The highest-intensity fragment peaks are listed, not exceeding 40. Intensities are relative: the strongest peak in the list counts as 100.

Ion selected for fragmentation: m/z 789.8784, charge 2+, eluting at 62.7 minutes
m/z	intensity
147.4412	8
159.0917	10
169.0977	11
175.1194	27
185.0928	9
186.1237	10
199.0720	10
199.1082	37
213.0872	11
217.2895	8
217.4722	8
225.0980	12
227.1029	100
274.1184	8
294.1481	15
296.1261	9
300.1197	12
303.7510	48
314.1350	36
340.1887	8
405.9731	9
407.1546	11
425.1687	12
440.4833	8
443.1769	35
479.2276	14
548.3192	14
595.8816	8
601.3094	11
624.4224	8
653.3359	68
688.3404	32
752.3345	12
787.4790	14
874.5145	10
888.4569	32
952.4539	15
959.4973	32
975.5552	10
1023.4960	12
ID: (ac)-SSPEIASLSWGQM(ox)K
Probability correct: 98%
PTMs: acetylation on the N-terminus and oxidation on M13 | Theoretical neutral mass: 1577.7396 Da | Precursor mass error: +1.7 ppm | Intensity explained: 38% | Taxon: Equus caballus
Interpreted peaks: Imm-W (159.0917), b2-H2O (199.0720), y2 (294.1481), b3-H2O (296.1261), b3 (314.1350), PEI internal (340.1887), b4-H2O (425.1687), b4 (443.1769), y4 (479.2276), y5-CH4SO (601.3094), y6-CH4SO (688.3404), y6 (752.3345), y8-CH4SO (888.4569), y8 (952.4539), y9-CH4SO (959.4973), y9 (1023.4960)

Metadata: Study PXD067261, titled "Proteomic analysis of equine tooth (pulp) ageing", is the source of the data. Derived from Equus caballus. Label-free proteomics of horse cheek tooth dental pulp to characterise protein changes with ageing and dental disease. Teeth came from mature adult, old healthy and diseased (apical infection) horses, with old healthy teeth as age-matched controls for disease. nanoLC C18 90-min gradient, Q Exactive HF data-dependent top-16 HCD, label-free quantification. Conditions of this sample: material: dental pulp of cheek tooth; extract: guanidine hydrochloride extract. Proteins were proteolysed with trypsin. Instrument for these spectra: Q Exactive HF.